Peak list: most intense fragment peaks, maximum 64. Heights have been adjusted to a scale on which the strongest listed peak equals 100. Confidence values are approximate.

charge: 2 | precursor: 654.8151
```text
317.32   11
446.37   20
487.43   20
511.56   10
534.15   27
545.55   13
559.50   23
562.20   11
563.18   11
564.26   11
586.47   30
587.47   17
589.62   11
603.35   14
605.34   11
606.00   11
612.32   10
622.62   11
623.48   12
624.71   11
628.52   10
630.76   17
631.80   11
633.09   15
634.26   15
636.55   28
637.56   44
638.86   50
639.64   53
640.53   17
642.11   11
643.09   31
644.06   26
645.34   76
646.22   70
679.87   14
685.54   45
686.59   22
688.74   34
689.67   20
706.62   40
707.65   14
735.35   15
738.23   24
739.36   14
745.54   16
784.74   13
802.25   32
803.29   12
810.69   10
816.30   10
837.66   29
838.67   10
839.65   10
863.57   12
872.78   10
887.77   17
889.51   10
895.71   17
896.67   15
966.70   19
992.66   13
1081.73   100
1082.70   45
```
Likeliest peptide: VQDEMFLEAAR
Probability correct: 99%
PTMs: none
Molecular formula: C56H89N15O19S
Theoretical neutral mass: 1307.6180 Da
Share of listed intensity explained: 30%
Observed mass: 1307.616 Da
Residues the ladder does not order: V1-Q2, A9-R11
Peak labels: [(317.32, "y3"), (446.37, "y4"), (559.50, "y5"), (603.35, "b5"), (645.34, "precursor-H2O++"), (706.62, "y6"), (707.65, "y6 iso1"), (837.66, "y7"), (838.67, "y7 iso1"), (863.57, "b7"), (966.70, "y8"), (992.66, "b8"), (1081.73, "y9"), (1082.70, "y9 iso1")]

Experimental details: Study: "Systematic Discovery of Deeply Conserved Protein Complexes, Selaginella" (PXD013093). Sampled organism(s): Selaginella moellendorffii. Native extract in Tris/NaCl/NP40 buffer; SEC or triple-column ion exchange (PolyWax, PolyWax, PolyCAT) HPLC fractionation; SP3 or ultrafiltration buffer exchange, reduction/alkylation, trypsin digest, C18 desalting; 75 min data-dependent LC-MS/MS on Orbitrap Fusion/Lumos. The digesting enzyme was trypsin. The peptides were measured on Orbitrap Fusion Lumos. Fragment m/z values are accurate only to about 0.5.